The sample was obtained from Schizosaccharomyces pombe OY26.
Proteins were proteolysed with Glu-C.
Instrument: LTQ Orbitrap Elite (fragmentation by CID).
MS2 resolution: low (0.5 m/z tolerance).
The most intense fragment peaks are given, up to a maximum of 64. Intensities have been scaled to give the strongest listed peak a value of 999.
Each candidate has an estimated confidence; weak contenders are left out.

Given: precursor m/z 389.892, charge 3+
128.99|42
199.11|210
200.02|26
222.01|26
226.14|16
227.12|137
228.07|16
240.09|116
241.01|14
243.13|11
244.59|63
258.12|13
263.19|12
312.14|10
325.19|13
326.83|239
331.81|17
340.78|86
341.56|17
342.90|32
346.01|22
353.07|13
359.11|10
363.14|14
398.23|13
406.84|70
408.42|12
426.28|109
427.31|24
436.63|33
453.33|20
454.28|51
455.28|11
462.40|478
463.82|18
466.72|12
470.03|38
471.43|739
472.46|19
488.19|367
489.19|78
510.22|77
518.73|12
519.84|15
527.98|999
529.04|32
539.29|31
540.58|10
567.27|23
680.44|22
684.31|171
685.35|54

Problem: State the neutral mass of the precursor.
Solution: The neutral mass is 1166.654 Da, from (m/z − 1.00728) × 3.

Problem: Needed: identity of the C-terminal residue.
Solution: E (glutamate).

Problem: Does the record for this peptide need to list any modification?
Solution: No.

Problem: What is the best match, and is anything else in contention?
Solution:
1) ILEKPVPKDE | high, 99%

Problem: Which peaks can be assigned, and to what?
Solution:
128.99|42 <unassigned>
199.11|210 <a2>
200.02|26 <unassigned>
222.01|26 <unassigned>
226.14|16 <unassigned>
227.12|137 <b2>
228.07|16 <unassigned>
240.09|116 <unassigned>
241.01|14 <unassigned>
243.13|11 <unassigned>
244.59|63 <y4++>
258.12|13 <unassigned>
263.19|12 <unassigned>
312.14|10 <unassigned>
325.19|13 <unassigned>
326.83|239 <unassigned>
331.81|17 <unassigned>
340.78|86 <b6++>
341.56|17 <unassigned>
342.90|32 <y6++>
346.01|22 <unassigned>
353.07|13 <unassigned>
359.11|10 <unassigned>
363.14|14 <unassigned>
398.23|13 <unassigned>
406.84|70 <y7++>
408.42|12 <unassigned>
426.28|109 <unassigned>
427.31|24 <unassigned>
436.63|33 <unassigned>
453.33|20 <unassigned>
454.28|51 <unassigned>
455.28|11 <unassigned>
462.40|478 <y8-H2O++>
463.82|18 <unassigned>
466.72|12 <unassigned>
470.03|38 <unassigned>
471.43|739 <y8++>
472.46|19 <unassigned>
488.19|367 <y4>
489.19|78 <y4 iso1>
510.22|77 <unassigned>
518.73|12 <unassigned>
519.84|15 <unassigned>
527.98|999 <y9++>
529.04|32 <unassigned>
539.29|31 <unassigned>
540.58|10 <unassigned>
567.27|23 <unassigned>
680.44|22 <b6>
684.31|171 <y6>
685.35|54 <y6 iso1>

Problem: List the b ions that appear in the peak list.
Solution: b2 and b6.

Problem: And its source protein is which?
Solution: Probable peptidyl-prolyl cis-trans isomerase C27F1.06c (SPAC27F1.06c, Q10175), residues 189 to 198.